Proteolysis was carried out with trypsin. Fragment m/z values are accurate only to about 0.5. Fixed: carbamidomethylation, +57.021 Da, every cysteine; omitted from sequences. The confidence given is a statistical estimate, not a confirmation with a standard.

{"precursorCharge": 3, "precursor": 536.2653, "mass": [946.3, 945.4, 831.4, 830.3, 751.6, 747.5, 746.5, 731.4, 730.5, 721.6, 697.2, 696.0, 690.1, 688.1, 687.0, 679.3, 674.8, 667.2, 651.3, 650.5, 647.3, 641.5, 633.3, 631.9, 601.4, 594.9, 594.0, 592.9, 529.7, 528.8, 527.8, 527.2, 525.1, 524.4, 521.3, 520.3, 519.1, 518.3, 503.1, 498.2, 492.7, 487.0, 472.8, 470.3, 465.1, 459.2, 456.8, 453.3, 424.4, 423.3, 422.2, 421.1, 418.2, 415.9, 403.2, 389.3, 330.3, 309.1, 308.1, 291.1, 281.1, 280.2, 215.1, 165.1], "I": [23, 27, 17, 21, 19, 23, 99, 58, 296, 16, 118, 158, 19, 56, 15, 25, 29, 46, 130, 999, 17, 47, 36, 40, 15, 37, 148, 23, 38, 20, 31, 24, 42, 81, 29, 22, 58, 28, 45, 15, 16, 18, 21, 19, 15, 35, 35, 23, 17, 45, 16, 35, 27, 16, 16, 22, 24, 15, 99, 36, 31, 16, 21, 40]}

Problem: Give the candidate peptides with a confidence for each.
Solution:
  FCLLKDYEDYIK 0.99

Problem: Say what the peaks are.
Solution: {"650.5": "y_10^2+", "730.5": "y_11^2+", "594.0": "y_9^2+", "308.1": "b_2", "667.2": "y_5", "423.3": "y_3", "421.1": "b_3", "521.3": "y_4-NH3", "945.4": "y_7", "592.9": "b_9^2+", "389.3": "b_6^2+", "830.3": "y_6", "424.4": "y_3 iso1"}

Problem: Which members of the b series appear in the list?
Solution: b2, b3, b6 and b9.

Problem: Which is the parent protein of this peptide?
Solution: Alpha-1,4 glucan phosphorylase (A0A8W8I597), residues 819 to 830 (shared; other genes: 9).

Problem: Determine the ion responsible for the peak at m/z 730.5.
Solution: Peak at m/z 730.5, assigned y_11^2+: the last 11 residues (CLLKDYEDYIK), charge 2+.

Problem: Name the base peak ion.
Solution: At m/z 650.5: y_10^2+, corresponding to the last 10 residues (LLKDYEDYIK), charge 2+.